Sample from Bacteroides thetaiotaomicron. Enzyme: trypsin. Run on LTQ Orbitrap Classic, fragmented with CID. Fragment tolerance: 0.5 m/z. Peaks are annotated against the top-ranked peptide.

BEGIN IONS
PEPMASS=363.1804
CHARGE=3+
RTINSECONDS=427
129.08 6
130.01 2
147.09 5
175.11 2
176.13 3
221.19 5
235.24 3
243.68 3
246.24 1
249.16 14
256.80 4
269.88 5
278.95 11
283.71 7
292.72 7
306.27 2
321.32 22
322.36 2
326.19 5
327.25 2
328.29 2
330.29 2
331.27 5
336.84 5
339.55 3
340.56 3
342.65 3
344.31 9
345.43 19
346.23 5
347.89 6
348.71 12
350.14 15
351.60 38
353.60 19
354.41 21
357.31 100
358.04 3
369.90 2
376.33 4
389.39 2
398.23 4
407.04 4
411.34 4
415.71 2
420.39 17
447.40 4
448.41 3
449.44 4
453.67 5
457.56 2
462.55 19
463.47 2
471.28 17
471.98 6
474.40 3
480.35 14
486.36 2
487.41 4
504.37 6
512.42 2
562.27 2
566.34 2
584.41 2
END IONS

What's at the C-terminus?
Lysine [K].

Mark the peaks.
y1+ +K	147.09
y3+ +TQ	376.33
y4+ +Q	504.37
y5++ +H	321.32
y7++ +TP	420.39
b2+ +(pyro)-QH	249.16
b3+ +T	350.14
b5+ +PH	584.41
b8++ +QTQ	471.28

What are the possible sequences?
(pyro)-QHTPHQTQK, 0.99

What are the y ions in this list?
y1, y3, y4, y5 and y7.

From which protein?
DUF4890 domain-containing protein (K0H07_01870, A0AAW4Z2D2), residues 186 to 194; the same sequence is also encoded elsewhere (other genes: 6).

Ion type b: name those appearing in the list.
b2, b3, b5 and b8.

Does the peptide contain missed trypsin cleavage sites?
None were missed.